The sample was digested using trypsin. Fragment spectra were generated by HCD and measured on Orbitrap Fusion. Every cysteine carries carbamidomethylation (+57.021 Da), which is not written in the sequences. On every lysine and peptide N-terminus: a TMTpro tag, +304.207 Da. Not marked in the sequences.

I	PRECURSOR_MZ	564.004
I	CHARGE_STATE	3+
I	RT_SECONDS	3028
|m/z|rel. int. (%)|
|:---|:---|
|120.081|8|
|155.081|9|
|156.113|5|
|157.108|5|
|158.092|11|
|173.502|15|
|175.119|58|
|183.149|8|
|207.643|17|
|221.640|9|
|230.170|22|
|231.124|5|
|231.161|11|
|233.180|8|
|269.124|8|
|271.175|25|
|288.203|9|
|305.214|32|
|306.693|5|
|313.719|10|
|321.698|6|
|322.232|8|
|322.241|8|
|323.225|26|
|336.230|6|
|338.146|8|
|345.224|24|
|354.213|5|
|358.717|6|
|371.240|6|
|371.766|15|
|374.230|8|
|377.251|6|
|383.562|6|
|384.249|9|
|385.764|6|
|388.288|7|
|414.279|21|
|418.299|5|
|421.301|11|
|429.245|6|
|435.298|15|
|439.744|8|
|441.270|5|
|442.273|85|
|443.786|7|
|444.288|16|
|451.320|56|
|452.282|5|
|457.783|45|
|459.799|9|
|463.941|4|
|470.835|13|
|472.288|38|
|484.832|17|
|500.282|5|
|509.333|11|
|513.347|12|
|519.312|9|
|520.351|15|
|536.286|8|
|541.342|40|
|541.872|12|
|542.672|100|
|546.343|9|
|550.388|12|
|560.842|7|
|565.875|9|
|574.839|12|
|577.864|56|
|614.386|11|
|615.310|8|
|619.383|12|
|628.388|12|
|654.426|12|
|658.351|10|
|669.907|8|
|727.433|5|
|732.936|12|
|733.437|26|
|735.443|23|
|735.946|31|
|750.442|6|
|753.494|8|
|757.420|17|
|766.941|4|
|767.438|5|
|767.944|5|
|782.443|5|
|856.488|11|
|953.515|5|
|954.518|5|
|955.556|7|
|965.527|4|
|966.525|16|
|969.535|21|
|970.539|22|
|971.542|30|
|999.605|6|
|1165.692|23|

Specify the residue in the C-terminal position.
It is arginine (R).

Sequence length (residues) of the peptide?
12 residues in total.

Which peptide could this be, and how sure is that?
RPIVVVADTM[Oxidation]LR, high, 99%

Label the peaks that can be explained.
175.119,y1
288.203,y2
536.286,y4
231.161,b1²⁺
336.230,b3²⁺
385.764,b4²⁺
435.298,b5²⁺
484.832,b6²⁺
520.351,b7²⁺
577.864,b8²⁺
628.388,b9²⁺
157.108,y1-H2O
158.092,y1-NH3
271.175,y2-NH3
371.240,y3-CH4SO
472.288,y4-CH4SO
658.351,y6-CH4SO
757.420,y7-CH4SO
856.488,y8-CH4SO
955.556,y9-CH4SO
1165.692,y11-CH4SO
541.342,b2-NH3
654.426,b3-NH3
753.494,b4-NH3
377.251,b4-NH3²⁺
619.383,b9-H2O²⁺
542.672,p-CH4SO³⁺
305.214,intact tag

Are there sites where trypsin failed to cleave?
Count: 0.

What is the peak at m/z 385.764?
The peak at m/z 385.764 comes from b4²⁺, that is, the first 4 residues (RPIV), charge 2+.

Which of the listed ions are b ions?
b1, b3, b4, b5, b6, b7, b8 and b9.

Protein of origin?
ubiquitinyl hydrolase 1 (Otud7a, A0ABK0LYK0), residues 327 to 338; the same sequence is also encoded elsewhere (other genes: 2).